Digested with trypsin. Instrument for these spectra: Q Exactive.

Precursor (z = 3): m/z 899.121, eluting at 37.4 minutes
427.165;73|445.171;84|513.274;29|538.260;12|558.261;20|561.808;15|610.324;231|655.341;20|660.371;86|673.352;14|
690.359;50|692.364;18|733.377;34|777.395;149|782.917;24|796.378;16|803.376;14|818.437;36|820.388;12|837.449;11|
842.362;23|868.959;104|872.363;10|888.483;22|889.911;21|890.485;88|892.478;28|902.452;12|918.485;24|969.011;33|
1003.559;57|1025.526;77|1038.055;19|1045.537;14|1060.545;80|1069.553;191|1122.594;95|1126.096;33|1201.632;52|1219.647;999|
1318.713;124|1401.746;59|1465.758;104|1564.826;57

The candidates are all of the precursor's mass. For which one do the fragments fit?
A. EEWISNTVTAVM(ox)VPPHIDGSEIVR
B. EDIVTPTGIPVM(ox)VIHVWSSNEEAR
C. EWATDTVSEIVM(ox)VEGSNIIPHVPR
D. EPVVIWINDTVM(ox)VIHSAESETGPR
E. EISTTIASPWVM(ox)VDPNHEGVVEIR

Answer: A
Matches (b and y ions) = 21 for A, 3 for B, 0 for C, 1 for D and 0 for E.

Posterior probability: 99%
Peak labels:
ion	m/z
b(3)-H2O	427.165
b(3)	445.171
y(9)^2	513.274
b(4)	558.261
y(10)^2	561.808
y(11)^2	610.324
y(6)	660.371
y(13)^2	733.377
y(14)^2	782.917
y(15)^2	818.437
b(7)-H2O	842.362
y(16)^2	868.959
y(8)	888.483
y(17)^2	918.485
y(18)^2	969.011
y(9)	1025.526
y(20)-H2O^2	1060.545
y(20)^2	1069.553
y(10)	1122.594
y(21)^2	1126.096
y(11)-H2O	1201.632
y(11)	1219.647
y(12)	1318.713
y(13)-CH4SO	1401.746
y(13)	1465.758
y(14)	1564.826